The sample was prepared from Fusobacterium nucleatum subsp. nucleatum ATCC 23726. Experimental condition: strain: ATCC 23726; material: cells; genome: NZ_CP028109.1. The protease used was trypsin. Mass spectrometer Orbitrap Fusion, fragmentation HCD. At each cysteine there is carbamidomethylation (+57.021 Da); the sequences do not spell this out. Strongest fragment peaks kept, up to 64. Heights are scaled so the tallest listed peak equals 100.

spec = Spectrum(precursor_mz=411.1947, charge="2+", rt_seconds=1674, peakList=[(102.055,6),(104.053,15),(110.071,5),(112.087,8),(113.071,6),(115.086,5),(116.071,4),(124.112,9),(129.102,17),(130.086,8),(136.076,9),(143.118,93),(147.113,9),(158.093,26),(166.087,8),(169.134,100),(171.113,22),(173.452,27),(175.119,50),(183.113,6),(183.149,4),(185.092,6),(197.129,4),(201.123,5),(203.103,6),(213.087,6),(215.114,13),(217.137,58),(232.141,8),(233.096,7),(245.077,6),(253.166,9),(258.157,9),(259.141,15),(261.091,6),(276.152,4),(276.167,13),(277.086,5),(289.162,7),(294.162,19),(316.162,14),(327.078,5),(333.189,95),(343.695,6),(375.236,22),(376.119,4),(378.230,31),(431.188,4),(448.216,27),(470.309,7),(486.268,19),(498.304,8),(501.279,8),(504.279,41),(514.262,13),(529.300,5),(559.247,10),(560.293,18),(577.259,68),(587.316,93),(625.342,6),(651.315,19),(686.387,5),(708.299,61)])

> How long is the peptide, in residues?
Residues: 7.

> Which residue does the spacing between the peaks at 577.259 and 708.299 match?
The interval measures 131.040 and matches methionine (M), residue mass 131.040.

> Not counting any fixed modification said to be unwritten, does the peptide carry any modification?
No modifications to list.

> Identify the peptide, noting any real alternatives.
IMEDTGR [99%]

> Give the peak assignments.
175.119 y(1) | 232.141 y(2) | 333.189 y(3) | 448.216 y(4) | 577.259 y(5) | 708.299 y(6) | 158.093 y(1)-NH3 | 215.114 y(2)-NH3 | 316.162 y(3)-NH3 | 431.188 y(4)-NH3 | 559.247 y(5)-H2O | 217.137 a(2) | 376.119 int MED | 102.055 Imm-E | 104.053 Imm-M | 112.087 Imm-R-NH3

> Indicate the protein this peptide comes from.
DUF2179 domain-containing protein (HMPREF0397_1380, D5RDU5), residues 214 to 220.

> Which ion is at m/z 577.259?
For m/z 577.259, the assignment is y(5): the last 5 residues (EDTGR), charge 1+.

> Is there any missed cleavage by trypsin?
It has none.